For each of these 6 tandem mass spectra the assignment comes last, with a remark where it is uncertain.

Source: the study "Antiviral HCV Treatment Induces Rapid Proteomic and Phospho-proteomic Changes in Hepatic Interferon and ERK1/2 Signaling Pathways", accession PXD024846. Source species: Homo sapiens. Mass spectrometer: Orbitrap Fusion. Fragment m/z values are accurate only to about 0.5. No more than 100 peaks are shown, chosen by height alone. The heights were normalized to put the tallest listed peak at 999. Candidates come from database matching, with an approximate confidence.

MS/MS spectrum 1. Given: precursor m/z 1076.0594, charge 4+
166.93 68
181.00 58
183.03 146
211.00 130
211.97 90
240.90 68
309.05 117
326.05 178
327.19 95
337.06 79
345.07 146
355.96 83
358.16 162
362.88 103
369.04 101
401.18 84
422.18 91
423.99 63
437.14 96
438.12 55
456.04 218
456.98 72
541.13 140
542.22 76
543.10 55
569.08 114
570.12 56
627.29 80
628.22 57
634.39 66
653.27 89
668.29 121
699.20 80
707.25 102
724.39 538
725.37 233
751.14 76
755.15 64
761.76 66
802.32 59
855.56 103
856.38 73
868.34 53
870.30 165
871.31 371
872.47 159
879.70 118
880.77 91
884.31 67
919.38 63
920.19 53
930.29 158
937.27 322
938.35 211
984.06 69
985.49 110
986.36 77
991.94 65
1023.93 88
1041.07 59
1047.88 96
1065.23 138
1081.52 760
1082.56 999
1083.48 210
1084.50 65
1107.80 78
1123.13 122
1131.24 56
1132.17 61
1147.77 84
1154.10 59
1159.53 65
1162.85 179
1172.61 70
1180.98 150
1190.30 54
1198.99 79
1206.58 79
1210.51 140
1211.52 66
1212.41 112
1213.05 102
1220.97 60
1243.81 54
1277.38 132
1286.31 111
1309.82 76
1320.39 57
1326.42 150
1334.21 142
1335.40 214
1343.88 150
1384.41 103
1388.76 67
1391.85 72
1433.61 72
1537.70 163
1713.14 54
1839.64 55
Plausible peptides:
1. [TMT6plex]-DHSVSLS[Phospho]PSLFK[TMT6plex]PEEFTPLDPTQEPIFPPELLR: low
2. [TMT6plex]-DHSVSLSPSLFK[TMT6plex]PEEFT[Phospho]PLDPTQEPIFPPELLR: very low
3. [TMT6plex]-DHSVSLSPS[Phospho]LFK[TMT6plex]PEEFTPLDPTQEPIFPPELLR: very low
4. [TMT6plex]-DHSVSLSPSLFK[TMT6plex]PEEFTPLDPT[Phospho]QEPIFPPELLR: very low
The doubt is over which residue is modified.
Measured neutral mass: 4300.208 Da
Ion assignments (best match):
401.18,y3
627.29,y5
724.39,y6
362.88,y6^2
871.31,y7
1081.52,y9
1210.51,y10
345.07,b1
569.08,b3
668.29,b4
755.15,b5
868.34,b6
707.25,y6-NH3
937.27,b7-H3PO4
870.30,b12-H3PO4^2
1047.88,b15-H3PO4^2
1334.21,b20-H3PO4^2
1433.61,b22-H3PO4^2
1343.88,b32-H3PO4^3
541.13,a3 or y9^2
1537.70,b23-NH3^2 or b23-H2O^2
570.12,b3 13C
725.37,y6 13C
872.47,y7 13C
938.35,b7-H3PO4 13C
1211.52,y10 13C

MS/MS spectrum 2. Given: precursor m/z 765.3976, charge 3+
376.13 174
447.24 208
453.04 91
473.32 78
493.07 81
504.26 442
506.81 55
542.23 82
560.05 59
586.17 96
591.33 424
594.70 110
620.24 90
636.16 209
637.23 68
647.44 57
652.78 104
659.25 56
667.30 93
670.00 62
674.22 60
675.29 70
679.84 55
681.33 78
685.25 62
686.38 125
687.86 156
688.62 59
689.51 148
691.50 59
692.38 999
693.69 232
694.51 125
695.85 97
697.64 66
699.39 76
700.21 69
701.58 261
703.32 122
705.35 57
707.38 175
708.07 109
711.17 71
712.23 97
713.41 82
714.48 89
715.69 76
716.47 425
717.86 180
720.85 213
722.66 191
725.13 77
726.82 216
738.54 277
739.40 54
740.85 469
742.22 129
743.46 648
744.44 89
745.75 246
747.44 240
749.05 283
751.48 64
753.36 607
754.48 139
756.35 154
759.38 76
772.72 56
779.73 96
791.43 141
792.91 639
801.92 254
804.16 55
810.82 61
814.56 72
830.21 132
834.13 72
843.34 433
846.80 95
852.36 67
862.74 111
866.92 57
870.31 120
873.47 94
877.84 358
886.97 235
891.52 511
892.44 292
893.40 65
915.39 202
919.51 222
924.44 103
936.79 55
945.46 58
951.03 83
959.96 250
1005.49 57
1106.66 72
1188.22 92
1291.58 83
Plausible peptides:
1. [TMT6plex]-RSSFS[Phospho]EGQTLTVTSGAK[TMT6plex]: medium
2. [TMT6plex]-RSSFSEGQT[Phospho]LTVTSGAK[TMT6plex]: very low
3. [TMT6plex]-RSS[Phospho]FSEGQTLTVTSGAK[TMT6plex]: very low
4. [TMT6plex]-RS[Phospho]SFSEGQTLTVTSGAK[TMT6plex]: very low
The doubt is over which residue is modified.
Measured neutral mass: 2293.171 Da
Ion assignments (best match):
376.13,y1
447.24,y2
504.26,y3
591.33,y4
692.38,y5
791.43,y6
1005.49,y8
1106.66,y9
1291.58,y11
473.32,b2
707.38,b4
594.70,b8^2
801.92,b12^2
852.36,b13^2
924.44,b15^2
959.96,b16^2
542.23,b3-H2O
652.78,b10-H3PO4^2
703.32,b11-H3PO4^2
743.46,b11-H2O^2
753.36,b12-H3PO4^2
792.91,b12-H2O^2
843.34,b13-H2O^2
846.80,b14-H3PO4^2
951.03,b16-H2O^2

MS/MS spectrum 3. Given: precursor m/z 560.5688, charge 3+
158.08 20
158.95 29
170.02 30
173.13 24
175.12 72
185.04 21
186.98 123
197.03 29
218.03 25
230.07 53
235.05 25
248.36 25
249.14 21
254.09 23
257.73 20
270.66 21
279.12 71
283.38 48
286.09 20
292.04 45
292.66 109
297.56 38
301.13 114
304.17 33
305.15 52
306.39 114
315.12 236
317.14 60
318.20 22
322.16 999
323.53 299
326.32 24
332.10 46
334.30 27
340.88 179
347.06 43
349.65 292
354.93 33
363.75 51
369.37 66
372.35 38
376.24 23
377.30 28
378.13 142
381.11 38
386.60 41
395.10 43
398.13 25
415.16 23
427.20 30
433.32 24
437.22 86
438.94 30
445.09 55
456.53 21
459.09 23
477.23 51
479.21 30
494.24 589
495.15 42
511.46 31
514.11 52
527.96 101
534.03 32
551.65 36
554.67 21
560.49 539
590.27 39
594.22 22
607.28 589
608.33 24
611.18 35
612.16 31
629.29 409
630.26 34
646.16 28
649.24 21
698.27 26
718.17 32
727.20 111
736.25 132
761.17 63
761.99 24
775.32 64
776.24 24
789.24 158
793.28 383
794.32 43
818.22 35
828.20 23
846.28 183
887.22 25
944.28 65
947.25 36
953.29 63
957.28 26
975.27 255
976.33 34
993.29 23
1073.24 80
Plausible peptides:
1. [TMT6plex]-SQS[Phospho]DC[Carbamidomethyl]GELGDFR: medium
2. [TMT6plex]-S[Phospho]QSDC[Carbamidomethyl]GELGDFR: very low
The doubt is over which residue is modified.
Measured neutral mass: 1678.685 Da
Ion assignments (best match):
175.12,y1
322.16,y2
437.22,y3
494.24,y4
607.28,y5
736.25,y6
793.28,y7
953.29,y8
317.14,b1
727.20,b4
887.22,b5
944.28,b6
158.08,y1-NH3
305.15,y2-NH3
590.27,y5-NH3
427.20,b2-H2O
629.29,b4-H3PO4
315.12,b4-H3PO4^2
789.24,b5-H3PO4
846.28,b6-H3PO4
527.96,parent-H3PO4^3
495.15,y4 13C
608.33,y5 13C
630.26,b4-H3PO4 13C
794.32,y7 13C

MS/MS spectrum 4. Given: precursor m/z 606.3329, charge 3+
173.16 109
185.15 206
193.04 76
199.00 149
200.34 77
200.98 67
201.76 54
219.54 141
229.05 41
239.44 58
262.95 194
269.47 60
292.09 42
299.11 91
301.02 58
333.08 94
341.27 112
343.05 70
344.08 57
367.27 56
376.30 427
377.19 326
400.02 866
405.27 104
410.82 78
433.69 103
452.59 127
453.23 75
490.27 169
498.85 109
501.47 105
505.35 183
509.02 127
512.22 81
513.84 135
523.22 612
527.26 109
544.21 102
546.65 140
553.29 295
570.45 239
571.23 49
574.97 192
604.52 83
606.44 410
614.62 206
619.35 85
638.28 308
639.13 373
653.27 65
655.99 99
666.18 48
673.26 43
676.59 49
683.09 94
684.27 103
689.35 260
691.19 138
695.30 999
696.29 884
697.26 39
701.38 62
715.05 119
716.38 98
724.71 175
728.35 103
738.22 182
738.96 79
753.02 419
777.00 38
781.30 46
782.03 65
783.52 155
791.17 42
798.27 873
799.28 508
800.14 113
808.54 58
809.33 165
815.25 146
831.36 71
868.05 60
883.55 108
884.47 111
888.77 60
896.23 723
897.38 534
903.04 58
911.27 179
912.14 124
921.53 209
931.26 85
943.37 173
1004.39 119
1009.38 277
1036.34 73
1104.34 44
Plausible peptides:
1. [TMT6plex]-AISS[Phospho]LDLLGDFK[TMT6plex]: low
2. [TMT6plex]-AIS[Phospho]SLDLLGDFK[TMT6plex]: very low
The doubt is over which residue is modified.
Measured neutral mass: 1815.977 Da
Ion assignments (best match):
376.30,y1
523.22,y2
638.28,y3
695.30,y4
808.54,y5
921.53,y6
301.02,b1
781.30,b5
896.23,b6
1009.38,b7
653.27,y10-H3PO4^2
505.35,b7^2 or y2-H2O
897.38,b6 13C

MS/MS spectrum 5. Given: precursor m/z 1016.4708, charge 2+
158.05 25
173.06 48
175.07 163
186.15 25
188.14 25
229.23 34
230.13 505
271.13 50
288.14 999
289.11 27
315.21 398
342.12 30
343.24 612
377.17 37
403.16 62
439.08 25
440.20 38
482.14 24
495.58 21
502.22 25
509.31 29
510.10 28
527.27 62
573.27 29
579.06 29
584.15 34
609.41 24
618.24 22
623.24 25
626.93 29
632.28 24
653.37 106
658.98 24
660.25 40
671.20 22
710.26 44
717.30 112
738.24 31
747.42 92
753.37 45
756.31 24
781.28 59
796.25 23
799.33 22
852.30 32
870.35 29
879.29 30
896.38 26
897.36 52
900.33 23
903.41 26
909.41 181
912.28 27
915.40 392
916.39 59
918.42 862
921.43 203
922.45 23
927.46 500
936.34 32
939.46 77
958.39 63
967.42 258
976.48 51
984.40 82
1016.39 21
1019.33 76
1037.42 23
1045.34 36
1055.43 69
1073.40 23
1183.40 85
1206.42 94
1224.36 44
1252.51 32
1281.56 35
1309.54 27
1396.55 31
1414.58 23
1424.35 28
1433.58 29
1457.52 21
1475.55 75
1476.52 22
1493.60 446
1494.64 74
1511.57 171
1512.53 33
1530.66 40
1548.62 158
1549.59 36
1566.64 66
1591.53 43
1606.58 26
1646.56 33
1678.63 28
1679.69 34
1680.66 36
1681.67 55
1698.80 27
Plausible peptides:
1. [TMT6plex]-LPSGS[Phospho]GAAS[Phospho]PTGSAVDIR: fairly high
Measured neutral mass: 2030.927 Da; Order taken from the database: G4-S5, G6-A7, A8-S9, P10-T11
Ion assignments:
175.07,y1
288.14,y2
403.16,y3
502.22,y4
573.27,y5
660.25,y6
717.30,y7
915.40,y9
1281.56,y13
753.37,y15^2
343.24,b1
440.20,b2
527.27,b3
879.29,b7
1530.66,b14
158.05,y1-NH3
271.13,y2-NH3
897.36,y9-H2O
984.40,y10-H3PO4
1055.43,y11-H3PO4
1206.42,y12-H2O
509.31,b3-H2O
653.37,b5-H3PO4
710.26,b6-H3PO4
781.28,b7-H3PO4
852.30,b8-H3PO4
1019.33,b9-H3PO4
1646.56,b16-H3PO4
315.21,a1
967.42,parent-H3PO4^2
916.39,y9 13C

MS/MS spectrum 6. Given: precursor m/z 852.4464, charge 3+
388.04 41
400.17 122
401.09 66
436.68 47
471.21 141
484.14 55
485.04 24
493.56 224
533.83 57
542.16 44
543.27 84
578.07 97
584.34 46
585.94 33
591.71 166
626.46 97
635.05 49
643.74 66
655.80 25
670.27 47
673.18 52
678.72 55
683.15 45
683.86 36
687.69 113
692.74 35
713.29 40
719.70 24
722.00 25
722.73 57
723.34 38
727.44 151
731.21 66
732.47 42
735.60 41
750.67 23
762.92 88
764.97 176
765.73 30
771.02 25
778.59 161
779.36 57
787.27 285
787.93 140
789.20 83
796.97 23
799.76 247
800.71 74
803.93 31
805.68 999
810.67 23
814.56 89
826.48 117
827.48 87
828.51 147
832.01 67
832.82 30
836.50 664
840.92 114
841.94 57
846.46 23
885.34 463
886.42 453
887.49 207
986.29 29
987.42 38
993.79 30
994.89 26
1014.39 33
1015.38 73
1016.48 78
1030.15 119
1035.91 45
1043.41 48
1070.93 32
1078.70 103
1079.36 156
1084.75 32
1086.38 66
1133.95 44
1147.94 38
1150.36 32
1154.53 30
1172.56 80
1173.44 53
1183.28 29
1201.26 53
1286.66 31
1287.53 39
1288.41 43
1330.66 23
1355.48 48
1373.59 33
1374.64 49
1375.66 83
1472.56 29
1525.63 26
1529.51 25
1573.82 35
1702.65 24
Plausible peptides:
1. [TMT6plex]-K[TMT6plex]TS[Phospho]LDVSNSAEPGFLAPGAR: medium
2. [TMT6plex]-K[TMT6plex]T[Phospho]SLDVSNSAEPGFLAPGAR: very low
The doubt is over which residue is modified.
Measured neutral mass: 2554.317 Da
Ion assignments (best match):
400.17,y4
471.21,y5
584.34,y6
885.34,y9
1014.39,y10
543.27,y11^2
1172.56,y12
1286.66,y13
1373.59,y14
687.69,y14^2
1472.56,y15
591.71,b6^2
1078.70,b16^2
493.56,b5-H3PO4^2
1084.75,b6-H3PO4
626.46,b7-H2O^2
787.27,b11-H3PO4^2
1173.44,y12 13C